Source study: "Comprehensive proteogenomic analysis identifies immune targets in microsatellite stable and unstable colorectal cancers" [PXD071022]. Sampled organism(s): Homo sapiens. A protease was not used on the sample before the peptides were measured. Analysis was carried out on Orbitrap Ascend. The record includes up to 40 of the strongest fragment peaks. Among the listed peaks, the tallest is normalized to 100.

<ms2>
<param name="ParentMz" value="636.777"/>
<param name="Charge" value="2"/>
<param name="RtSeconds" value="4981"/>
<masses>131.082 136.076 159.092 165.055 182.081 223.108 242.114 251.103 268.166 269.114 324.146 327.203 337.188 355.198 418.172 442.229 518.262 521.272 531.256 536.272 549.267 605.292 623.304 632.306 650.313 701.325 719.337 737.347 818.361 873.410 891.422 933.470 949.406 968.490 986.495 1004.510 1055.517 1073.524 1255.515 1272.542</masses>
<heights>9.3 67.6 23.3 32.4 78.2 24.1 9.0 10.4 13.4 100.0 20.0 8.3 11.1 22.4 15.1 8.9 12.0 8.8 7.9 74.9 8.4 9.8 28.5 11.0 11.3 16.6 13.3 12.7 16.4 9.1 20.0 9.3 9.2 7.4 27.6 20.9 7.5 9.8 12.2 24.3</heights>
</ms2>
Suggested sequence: WHIEDHWSY
Estimated confidence: 0.98
Alternative assignments: none close
Mods: none; Calculated monoisotopic mass: 1271.5360 Da; Matched intensity: 41%; Stretches of unproven order: W1-H2, I3-H6
Explained peaks: 269.114 -> y2; 182.081 -> y1; 136.076 -> immonium Y; 1272.542 -> p; 159.092 -> immonium W; 324.146 -> b2; 818.361 -> b6; 251.103 -> y2-H2O; 949.406 -> y7